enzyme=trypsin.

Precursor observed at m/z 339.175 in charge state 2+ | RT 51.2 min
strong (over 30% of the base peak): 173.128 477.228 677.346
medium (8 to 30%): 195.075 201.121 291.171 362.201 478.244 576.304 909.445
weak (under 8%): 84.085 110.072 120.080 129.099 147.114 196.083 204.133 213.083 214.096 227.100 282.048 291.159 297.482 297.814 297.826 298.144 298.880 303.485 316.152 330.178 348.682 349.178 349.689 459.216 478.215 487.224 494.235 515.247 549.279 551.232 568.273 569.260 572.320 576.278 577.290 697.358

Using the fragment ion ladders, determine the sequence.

The precursor appears at m/z 339.175 with charge 2+; its neutral mass is 676.335 Da.

Beginning at water plus a proton (19.018), read the y ions from the C-terminus:
y1 147.114: +128.096 = K
y2 204.133: +57.019 = G
y3 291.171: +87.038 = S
y4 362.201: +71.030 = A
y5 477.228: +115.027 = D
y6 576.304: +99.076 = V
Difference between MH+ and the last y ion: 101.04 = T

Start at 1.007 (a proton) and follow the b series from the N-terminus:
b2 201.121: +200.114 = a gap that fits L/I + S, or T + V (order open)
b3 316.152: +115.031 = D

The spectrum is assigned to TVDASGK, calculated mass 676.339 Da.

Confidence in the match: very high, 99%
Fragment matches:
147.11	y1
204.13	y2
291.17	y3
362.20	y4
477.23	y5
576.30	y6
201.12	b2
316.15	b3
459.22	y5-H2O
298.14	b3-H2O
173.13	a2
330.18	precursor-H2O^2+
677.35	precursor